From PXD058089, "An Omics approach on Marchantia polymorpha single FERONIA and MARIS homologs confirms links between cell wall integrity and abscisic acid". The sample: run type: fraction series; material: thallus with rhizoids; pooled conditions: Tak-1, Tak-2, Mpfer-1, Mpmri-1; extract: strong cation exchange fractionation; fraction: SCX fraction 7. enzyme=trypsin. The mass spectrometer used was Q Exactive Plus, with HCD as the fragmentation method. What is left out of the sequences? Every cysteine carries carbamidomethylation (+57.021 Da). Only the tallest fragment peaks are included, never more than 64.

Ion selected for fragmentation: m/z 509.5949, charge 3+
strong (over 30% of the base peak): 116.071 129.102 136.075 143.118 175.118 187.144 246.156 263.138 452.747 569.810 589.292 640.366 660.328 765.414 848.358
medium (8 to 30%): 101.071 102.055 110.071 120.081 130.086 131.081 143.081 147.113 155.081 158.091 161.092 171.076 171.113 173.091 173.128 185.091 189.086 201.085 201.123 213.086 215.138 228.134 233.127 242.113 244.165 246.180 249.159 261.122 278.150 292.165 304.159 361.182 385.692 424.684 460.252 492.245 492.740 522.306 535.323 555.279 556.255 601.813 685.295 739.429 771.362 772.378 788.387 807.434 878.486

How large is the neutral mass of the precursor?
The calculation (m/z − 1.00728) × 3 returns 1525.763 Da.

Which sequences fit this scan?
STAEPYITEYKPK (confidence 99%)

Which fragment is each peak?
102.06 immonium E, 129.10 y1-H2O, 130.09 y1-NH3, 136.08 immonium Y, 147.11 y1, 161.09 a2, 171.08 b2-H2O, 189.09 b2, 242.11 b3-H2O, 244.17 y2, 535.32 y4, 569.81 y9++, 765.41 y6
Probable second peptide in the scan: LKAPTEVQAEVDAR (3+, m/z 509.61): 175.12 y1, 246.16 y2, 361.18 y3, 460.25 y4, 589.29 y5, 640.37 b6, 660.33 y6, 739.43 b7, 788.39 y7